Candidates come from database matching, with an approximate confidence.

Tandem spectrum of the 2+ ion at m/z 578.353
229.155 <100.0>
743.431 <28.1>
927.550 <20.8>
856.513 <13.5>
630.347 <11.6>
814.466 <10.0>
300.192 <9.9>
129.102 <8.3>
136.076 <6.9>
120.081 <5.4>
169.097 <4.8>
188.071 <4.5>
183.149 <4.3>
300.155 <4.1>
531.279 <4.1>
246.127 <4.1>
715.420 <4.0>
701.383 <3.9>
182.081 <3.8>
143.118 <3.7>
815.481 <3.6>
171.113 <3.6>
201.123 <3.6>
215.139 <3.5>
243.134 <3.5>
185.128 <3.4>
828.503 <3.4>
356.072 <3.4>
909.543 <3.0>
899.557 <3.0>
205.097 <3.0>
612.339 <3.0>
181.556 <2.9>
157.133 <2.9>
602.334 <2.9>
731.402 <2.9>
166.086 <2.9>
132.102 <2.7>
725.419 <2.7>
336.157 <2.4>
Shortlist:
1. KSVTDVIIAPL, probability 99%
Modifications: none
Chemical formula: C53H94N12O16
Monoisotopic mass: 1154.6911 Da
Explained intensity: 68%
Backbone bonds with an ion: 6 of 10
Source protein: Caveolin-2 (CAV2, P51636)
Residues: 134-144
Taxon: Homo sapiens
Residues whose order the peaks leave open: K1-D5
Assigned peaks:
* 132.102 = y1
* 229.155 = y2
* 300.192 = y3
* 531.279 = b5
* 630.347 = b6
* 743.431 = b7
* 856.513 = b8
* 927.550 = b9
* 612.339 = b6-H2O
* 725.419 = b7-H2O
* 909.543 = b9-H2O
* 899.557 = a9
* 157.133 = internal IA-CO
* 169.097 = internal AP
* 185.128 = internal IA
* 201.123 = internal VT

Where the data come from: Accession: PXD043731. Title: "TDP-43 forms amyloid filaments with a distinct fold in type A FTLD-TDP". Sample species: Homo sapiens. Protease used: chymotrypsin. Acquisition: HCD on Orbitrap Eclipse.